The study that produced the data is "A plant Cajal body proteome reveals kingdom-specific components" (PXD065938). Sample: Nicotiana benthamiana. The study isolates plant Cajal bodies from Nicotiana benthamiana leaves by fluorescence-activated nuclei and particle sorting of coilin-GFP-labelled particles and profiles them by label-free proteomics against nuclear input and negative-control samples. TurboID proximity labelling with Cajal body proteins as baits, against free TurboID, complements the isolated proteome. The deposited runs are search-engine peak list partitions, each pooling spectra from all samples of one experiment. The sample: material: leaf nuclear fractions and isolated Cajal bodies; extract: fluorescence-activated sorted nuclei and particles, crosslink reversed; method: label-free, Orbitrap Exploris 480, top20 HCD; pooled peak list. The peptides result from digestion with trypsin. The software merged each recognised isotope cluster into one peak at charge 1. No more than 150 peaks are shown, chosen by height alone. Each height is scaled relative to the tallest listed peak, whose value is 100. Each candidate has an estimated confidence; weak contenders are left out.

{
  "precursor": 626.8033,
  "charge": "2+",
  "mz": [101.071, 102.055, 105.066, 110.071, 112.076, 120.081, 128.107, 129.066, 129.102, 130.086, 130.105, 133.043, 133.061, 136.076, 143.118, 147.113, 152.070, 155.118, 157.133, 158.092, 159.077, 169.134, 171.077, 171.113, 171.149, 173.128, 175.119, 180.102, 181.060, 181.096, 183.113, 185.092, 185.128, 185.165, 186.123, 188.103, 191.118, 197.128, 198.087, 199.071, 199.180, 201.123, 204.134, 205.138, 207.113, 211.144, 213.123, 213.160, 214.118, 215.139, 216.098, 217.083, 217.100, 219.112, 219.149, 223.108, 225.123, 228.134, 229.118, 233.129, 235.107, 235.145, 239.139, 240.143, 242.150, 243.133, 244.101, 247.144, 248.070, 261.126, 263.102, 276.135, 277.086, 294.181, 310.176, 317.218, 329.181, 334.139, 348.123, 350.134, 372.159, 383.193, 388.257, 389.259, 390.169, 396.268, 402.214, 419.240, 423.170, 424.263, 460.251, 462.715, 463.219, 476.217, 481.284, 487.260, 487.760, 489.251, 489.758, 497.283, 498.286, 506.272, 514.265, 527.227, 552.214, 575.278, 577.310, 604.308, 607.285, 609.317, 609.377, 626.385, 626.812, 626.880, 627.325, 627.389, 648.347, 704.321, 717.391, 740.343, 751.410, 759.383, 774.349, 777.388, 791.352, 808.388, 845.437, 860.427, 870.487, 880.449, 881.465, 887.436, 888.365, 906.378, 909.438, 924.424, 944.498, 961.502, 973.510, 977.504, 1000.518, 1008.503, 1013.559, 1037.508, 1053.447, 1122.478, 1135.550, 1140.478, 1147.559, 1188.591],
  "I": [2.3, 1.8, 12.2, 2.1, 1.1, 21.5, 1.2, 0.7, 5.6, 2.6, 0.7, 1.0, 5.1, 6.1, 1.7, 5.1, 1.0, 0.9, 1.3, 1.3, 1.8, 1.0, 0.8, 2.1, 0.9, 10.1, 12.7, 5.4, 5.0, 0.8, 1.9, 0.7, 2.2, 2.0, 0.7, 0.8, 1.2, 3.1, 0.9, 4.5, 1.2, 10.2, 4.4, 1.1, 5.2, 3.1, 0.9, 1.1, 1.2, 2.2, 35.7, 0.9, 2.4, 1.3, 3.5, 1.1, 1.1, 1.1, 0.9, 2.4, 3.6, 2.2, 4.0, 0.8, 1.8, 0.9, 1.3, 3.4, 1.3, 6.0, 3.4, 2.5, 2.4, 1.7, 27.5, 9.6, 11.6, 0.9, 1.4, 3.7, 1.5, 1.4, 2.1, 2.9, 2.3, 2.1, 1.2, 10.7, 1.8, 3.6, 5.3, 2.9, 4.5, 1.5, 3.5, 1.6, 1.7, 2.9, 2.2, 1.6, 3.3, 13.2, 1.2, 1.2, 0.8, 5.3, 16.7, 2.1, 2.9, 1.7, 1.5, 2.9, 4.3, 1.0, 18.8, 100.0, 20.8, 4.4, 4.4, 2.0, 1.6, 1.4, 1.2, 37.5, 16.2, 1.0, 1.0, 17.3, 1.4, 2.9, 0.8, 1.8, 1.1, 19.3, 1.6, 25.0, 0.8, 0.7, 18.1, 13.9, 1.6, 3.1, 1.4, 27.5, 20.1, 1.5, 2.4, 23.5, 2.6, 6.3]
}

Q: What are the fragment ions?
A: 175.119: y1+, 419.240: y3+, 506.272: y4+, 577.310: y5+, 648.347: y6+, 777.388: y7+, 924.424: y8+, 462.715: y8++, 1037.508: y9+, 216.098: b2+, 329.181: b3+, 476.217: b4+, 158.092: y1-NH3+, 402.214: y3-NH3+, 489.251: y4-NH3+, 759.383: y7-H2O+, 860.427: y8-CH4SO+, 973.510: y9-CH4SO+, 1147.559: y10-H2O+, 198.087: b2-H2O+, 199.071: b2-NH3+, 188.103: a2+, 348.123: int. M[+15.9949]EA, 372.159: int. LM[+15.9949]E-H2O, 390.169: int. LM[+15.9949]E, 101.071: Q immonium, 102.055: E immonium, 120.081: F immonium, 217.100: b2+ 13C

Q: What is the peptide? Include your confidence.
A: SQLM[+15.9949]EAASPFR (99%)